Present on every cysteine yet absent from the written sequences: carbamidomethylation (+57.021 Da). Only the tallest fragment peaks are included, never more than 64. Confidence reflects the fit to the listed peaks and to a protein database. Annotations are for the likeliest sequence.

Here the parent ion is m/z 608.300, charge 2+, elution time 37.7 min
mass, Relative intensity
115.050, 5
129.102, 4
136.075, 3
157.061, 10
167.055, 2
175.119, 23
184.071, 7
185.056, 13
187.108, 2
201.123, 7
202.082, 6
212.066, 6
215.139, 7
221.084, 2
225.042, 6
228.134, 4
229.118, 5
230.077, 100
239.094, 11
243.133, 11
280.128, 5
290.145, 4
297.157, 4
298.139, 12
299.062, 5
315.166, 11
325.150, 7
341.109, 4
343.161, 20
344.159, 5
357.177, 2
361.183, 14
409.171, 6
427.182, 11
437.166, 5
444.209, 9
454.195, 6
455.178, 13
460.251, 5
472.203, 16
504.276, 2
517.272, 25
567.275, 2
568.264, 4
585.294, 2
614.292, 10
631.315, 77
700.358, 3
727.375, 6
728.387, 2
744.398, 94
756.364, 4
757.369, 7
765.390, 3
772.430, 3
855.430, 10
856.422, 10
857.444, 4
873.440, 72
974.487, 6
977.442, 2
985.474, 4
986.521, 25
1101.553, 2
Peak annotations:
y1	175.119
internal N(+0.98)L-CO	201.123
a2	202.082
b2-H2O	212.066
internal LE-CO	215.139
internal IN	228.134
internal N(+0.98)L	229.118
b2	230.077
internal LE	243.133
y2	290.145
a3	315.166
b3-H2O	325.150
b3	343.161
y3-NH3	344.159
internal EIN	357.177
y3	361.183
a4	444.209
b4-H2O	454.195
b4-NH3	455.178
y4	460.251
b4	472.203
y5	517.272
b5-H2O	567.275
b5-NH3	568.264
y6-NH3	614.292
y6	631.315
y7-NH3	727.375
y7	744.398
y8-NH3	856.422
y8	873.440
y9	986.521
y10	1101.553
Possible sequences:
1. NN(+0.98)LEINGVADR - strong
2. N(+0.98)NLEINGVADR - very weak
Too few site-determining ions to place the modification firmly.
Molecular formula: C49H82N16O20; Backbone bonds with an ion: 10 of 10; From protein: tRNA wybutosine-synthesizing protein 2 homolog (TRMT12, Q53H54); Protein's organism: Homo sapiens; Precursor neutral mass: 1214.585 Da

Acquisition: The sample material stems from Homo sapiens. The peptides come from proteins digested with trypsin. MS2 fragmentation method: HCD.